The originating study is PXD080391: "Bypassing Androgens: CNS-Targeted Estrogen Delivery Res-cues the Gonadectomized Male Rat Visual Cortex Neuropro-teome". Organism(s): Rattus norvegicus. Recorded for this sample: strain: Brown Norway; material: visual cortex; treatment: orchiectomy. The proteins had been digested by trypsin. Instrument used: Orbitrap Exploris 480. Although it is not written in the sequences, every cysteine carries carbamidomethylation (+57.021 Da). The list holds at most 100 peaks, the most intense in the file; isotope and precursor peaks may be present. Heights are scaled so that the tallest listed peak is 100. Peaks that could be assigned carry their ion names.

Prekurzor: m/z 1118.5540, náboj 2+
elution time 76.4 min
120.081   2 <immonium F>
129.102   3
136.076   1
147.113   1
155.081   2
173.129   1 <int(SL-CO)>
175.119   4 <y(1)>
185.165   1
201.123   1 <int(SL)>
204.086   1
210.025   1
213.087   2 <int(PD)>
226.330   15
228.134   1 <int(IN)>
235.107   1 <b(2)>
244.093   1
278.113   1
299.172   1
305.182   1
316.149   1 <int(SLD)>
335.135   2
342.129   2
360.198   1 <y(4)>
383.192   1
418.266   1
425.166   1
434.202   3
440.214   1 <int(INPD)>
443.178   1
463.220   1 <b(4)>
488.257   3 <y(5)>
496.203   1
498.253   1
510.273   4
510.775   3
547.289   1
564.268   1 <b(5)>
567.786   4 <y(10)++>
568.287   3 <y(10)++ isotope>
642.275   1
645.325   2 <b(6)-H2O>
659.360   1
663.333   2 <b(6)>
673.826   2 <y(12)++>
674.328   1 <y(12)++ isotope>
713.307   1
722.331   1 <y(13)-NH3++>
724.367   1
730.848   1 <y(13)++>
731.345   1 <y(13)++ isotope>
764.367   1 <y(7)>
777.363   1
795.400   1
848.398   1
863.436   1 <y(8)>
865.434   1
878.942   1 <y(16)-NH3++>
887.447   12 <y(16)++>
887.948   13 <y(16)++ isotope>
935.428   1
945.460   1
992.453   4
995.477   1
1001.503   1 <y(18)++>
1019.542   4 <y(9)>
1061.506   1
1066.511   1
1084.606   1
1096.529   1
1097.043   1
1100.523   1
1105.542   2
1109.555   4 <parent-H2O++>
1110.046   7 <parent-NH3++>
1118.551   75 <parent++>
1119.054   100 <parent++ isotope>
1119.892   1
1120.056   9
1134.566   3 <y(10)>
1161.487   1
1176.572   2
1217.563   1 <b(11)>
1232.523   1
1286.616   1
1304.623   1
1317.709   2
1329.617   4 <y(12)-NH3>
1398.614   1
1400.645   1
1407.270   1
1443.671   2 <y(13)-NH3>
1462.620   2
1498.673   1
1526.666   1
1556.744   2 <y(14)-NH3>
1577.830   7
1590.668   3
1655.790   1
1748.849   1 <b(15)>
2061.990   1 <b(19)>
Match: FSLDTVINPDDRVFEQGGAR, near certain
PTMs: none | Precursor mass error: +0.6 ppm | Explained intensity: 72% | Cleavages seen: 13 of 19 | Protein: Iron-sulfur cluster assembly 2 homolog, mitochondrial (Isca2, A0A8I5ZSL2) | Protein positions: 86-105 | Order taken from the database: F1-S2, L3-D4, P9-D10, F14-E15, G17-A19